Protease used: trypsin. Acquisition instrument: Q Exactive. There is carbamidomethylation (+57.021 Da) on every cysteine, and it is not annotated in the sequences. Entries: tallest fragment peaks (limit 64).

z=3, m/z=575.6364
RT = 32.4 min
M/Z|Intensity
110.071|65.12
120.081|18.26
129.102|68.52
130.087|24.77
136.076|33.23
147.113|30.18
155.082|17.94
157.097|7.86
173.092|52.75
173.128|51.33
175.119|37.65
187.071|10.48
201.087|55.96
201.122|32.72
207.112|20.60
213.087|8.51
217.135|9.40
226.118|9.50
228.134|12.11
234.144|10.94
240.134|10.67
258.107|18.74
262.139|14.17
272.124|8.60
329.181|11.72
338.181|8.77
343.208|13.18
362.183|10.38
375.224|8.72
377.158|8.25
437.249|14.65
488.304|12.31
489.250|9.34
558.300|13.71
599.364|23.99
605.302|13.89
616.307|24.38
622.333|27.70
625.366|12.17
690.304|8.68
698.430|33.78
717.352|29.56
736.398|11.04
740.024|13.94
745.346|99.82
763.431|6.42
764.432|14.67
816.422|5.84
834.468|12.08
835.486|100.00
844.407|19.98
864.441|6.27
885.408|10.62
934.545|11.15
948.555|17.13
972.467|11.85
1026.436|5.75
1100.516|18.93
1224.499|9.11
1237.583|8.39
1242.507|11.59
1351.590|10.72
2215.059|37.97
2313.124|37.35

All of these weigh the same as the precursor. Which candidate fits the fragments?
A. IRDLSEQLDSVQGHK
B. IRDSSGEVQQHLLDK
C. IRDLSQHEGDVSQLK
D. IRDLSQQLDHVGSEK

The answer is B, IRDSSGEVQQHLLDK. Ion matches (b and y): 1 for A, 11 for B, 1 for C and 1 for D.

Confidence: firm
Fragment assignments: 110.071 imm(H), 129.102 y1-H2O+, 130.087 y1-NH3+, 147.113 y1+, 262.139 y2+, 375.224 y3+, 488.304 y4+, 616.307 b6+, 625.366 y5+, 717.352 a7+, 736.398 y6-NH3+, 745.346 b7+, 816.422 a8+, 844.407 b8+, 864.441 y7-NH3+, 972.467 b9+, 1100.516 b10+, 1237.583 b11+